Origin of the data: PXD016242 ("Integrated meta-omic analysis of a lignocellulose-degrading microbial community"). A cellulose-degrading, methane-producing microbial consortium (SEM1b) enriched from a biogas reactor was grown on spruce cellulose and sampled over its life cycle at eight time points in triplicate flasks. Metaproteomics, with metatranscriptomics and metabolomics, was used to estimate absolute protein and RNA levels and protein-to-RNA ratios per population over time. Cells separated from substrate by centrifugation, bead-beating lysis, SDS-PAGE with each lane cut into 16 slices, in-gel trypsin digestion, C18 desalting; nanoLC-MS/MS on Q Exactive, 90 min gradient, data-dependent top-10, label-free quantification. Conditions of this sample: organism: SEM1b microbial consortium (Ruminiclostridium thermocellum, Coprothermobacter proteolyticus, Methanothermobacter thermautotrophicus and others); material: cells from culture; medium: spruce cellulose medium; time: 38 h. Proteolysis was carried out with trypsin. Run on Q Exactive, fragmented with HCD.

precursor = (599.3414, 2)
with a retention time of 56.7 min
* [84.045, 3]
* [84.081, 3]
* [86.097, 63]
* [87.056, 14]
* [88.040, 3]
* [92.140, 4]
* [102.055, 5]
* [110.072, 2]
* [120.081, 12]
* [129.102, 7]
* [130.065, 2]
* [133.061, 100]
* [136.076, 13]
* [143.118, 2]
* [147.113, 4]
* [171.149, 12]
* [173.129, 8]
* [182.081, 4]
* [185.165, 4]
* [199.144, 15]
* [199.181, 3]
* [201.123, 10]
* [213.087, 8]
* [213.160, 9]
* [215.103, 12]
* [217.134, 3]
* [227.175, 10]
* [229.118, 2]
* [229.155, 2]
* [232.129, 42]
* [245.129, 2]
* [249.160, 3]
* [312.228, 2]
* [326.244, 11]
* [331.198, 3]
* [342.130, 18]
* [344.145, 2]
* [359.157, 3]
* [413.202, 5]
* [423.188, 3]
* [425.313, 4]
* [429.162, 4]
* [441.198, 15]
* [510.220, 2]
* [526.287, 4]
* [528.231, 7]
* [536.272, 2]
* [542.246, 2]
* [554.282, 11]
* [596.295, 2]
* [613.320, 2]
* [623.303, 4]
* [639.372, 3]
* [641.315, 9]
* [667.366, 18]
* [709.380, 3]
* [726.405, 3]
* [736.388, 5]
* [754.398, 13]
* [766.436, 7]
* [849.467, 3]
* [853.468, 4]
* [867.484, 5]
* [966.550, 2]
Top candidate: LSPDEVLLVVN (prob. 99%)
Formula: C54H92N12O18 | Precursor error: +2.5 ppm | Observed mass: 1196.668 Da | Order not fixed by the main ion series: L1-S2, P3-D4
Marked peaks:
ion	m/z
E-H2O immonium	84.045
L/I immonium	86.097
N immonium	87.056
D immonium	88.040
E immonium	102.055
y(1)	133.061
internal-VV-CO	171.149
a(2)	173.129
internal-VL-CO	185.165
internal-VV	199.144
internal-LL-CO	199.181
b(2)	201.123
internal-PD	213.087
internal-VL	213.160
y(2)-NH3	215.103
internal-LL	227.175
internal-EV	229.118
y(2)	232.129
internal-LVV	312.228
internal-VLL	326.244
y(3)	331.198
internal-PDE	342.130
internal-DEV	344.145
b(4)	413.202
internal-VLLV	425.313
internal-SPDE	429.162
internal-PDEV	441.198
b(5)	542.246
internal-PDEVL	554.282
a(6)	613.320
b(6)-H2O	623.303
b(6)	641.315
internal-PDEVLL	667.366
a(7)	726.405
b(7)-H2O	736.388
b(7)	754.398
b(8)-H2O	849.467
b(8)	867.484
b(9)	966.550